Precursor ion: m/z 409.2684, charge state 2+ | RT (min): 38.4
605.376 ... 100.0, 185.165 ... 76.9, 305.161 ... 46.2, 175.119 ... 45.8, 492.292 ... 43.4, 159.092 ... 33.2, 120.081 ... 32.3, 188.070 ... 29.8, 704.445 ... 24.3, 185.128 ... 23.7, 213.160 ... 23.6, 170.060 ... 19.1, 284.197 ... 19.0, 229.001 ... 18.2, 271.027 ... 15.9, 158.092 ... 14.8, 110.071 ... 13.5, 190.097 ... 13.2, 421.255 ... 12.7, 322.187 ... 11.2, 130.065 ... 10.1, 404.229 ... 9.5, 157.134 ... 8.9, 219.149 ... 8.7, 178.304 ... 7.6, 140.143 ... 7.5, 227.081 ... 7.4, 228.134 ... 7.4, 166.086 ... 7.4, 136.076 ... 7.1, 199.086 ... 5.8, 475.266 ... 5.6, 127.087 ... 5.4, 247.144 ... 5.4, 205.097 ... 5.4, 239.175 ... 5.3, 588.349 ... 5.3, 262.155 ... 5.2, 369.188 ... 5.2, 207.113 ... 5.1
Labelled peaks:
mz,ion
605.38,y5
185.17,a2
305.16,y2-NH3
175.12,y1
492.29,y4
120.08,immonium F
704.45,y6
185.13,int. LA
213.16,b2
284.20,int. VLA
158.09,y1-NH3
421.26,y3
322.19,y2
404.23,y3-NH3
157.13,int. LA-CO
219.15,int. VF-CO
475.27,y4-NH3
247.14,int. VF
588.35,y5-NH3
Call: IVLAVFR, very strong, 99%
Mods: none
Species: Scylla paramamosain
Observed mass: 816.522 Da
Stretches of unproven order: none

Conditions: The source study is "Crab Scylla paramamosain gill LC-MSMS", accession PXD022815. The biological material was derived from Scylla paramamosain. Gill proteins extracted with 8 M urea and sonication, cleaned up, separated by SDS-PAGE in five fractions, in-gel trypsin digestion, fractions pooled; C18 nanoLC with 194 min gradient on Orbitrap Fusion Lumos, DDA HCD; MaxQuant LFQ. The digest was prepared with trypsin. Data were collected with HCD fragmentation on Orbitrap Fusion Lumos.